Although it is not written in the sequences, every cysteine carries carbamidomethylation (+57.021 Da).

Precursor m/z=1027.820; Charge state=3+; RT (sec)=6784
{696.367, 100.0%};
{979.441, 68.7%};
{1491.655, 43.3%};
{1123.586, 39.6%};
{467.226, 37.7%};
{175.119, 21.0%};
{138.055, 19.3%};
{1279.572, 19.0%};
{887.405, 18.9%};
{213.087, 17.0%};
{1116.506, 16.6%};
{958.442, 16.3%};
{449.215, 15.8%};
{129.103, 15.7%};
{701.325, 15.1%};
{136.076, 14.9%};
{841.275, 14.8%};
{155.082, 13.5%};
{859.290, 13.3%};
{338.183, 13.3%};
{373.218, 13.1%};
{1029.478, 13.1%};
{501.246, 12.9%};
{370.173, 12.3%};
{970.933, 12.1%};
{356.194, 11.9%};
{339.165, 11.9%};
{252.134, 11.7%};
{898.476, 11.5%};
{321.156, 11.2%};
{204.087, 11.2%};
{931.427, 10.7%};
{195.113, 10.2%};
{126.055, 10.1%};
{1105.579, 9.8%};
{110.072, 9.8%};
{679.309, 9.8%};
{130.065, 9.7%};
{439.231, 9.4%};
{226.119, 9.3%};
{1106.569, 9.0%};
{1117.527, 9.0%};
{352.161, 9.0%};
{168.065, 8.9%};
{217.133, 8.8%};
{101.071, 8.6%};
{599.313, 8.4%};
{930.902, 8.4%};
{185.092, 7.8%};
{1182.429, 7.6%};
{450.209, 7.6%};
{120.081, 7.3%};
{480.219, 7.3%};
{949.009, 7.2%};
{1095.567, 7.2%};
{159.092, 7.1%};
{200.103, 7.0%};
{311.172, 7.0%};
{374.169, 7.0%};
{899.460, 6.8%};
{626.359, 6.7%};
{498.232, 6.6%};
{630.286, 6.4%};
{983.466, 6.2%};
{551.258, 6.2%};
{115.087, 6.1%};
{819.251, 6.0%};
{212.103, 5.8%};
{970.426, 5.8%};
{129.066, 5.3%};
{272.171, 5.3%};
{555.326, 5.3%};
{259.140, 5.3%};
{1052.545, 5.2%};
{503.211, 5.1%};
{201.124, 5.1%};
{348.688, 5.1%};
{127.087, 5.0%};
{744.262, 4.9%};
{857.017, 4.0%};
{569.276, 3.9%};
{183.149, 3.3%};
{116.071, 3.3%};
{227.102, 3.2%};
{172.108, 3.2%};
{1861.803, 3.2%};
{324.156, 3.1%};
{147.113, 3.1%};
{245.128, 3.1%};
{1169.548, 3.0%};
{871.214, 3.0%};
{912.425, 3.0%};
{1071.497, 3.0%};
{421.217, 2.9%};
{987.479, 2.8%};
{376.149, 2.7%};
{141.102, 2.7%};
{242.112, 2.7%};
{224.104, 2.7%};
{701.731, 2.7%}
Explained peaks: 175.119 y_1+ +R, 338.183 y_2+ +Y, 501.246 y_3+ +Y, 630.286 y_4+ +E, 701.325 y_5+ +A, 887.405 y_6+ +W, 958.442 y_7+ +A, 1029.478 y_8+ +A, 1116.506 y_9+ +S, 1279.572 y_10+ +Y, 1491.655 y_12+ +PD, 979.441 y_17++, 555.326 b_5+, 626.359 b_6+ +A, 898.476 b_10+, 1052.545 b_12+ +PG, 1123.586 b_13+ +A, 321.156 y_2-NH3+, 970.426 y_17-H2O++, 970.933 y_17-NH3++, 311.172 b_3-NH3+, 439.231 b_4-NH3+, 1105.579 b_13-H2O+, 1106.569 b_13-NH3+, 212.103 internal GGP, 224.104 internal PGS-H2O, 226.119 internal PGA, 242.112 internal PGS, 252.134 internal PPG, 339.165 internal PPGS, 370.173 internal PGSQ, 376.149 internal PDY, 467.226 internal PPGSQ, 101.071 immonium Q, 136.076 immonium Y, 159.092 immonium W
Top hit: KQAQVATGGGPGAPPGSQPDYSAAWAEYYR selected as M+1 [good, 90%]
PTMs: none
Molecular formula: C137H198N38O44
Theoretical neutral mass: 3079.4424 Da
Intensity explained: 48%
Cleavages seen: 16 of 29
From protein: Far upstream element-binding protein 2 (KHSRP, Q92945)
Position in protein: 654-683
Order taken from the database: K1-V5, T7-G10, P11-G12, P14-Q18, P19-D20

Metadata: Sampled organism(s): Homo sapiens. The protein sample was treated with trypsin for digestion. Fragmentation type: HCD.